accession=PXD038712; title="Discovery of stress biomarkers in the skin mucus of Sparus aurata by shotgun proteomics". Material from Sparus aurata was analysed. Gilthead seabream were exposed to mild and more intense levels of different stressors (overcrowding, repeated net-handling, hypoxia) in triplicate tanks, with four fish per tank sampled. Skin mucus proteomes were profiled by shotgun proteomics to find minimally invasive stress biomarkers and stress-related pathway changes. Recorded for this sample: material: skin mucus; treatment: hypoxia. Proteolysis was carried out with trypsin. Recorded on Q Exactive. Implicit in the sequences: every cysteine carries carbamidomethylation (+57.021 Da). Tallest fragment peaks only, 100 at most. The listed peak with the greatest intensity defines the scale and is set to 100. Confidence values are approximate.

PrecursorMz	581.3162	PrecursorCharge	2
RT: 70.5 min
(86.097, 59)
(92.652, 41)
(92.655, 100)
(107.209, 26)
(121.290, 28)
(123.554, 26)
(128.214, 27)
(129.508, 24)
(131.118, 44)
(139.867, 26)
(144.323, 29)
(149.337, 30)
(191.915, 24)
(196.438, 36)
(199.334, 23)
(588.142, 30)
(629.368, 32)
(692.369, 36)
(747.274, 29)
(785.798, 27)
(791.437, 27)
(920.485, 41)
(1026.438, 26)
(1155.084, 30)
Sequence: LQEVFGEAIR
P(correct): 90%
Modifications: none
Monoisotopic mass: 1160.6190 Da
Mass error: -1.0 ppm
Intensity explained: 20%
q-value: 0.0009
Protein's organism: Sparus aurata
Stretches of unproven order: L1-Q2, F5-R10
What each peak is:
Imm-L/I: 86.097
y6: 692.369
y7: 791.437
y8: 920.485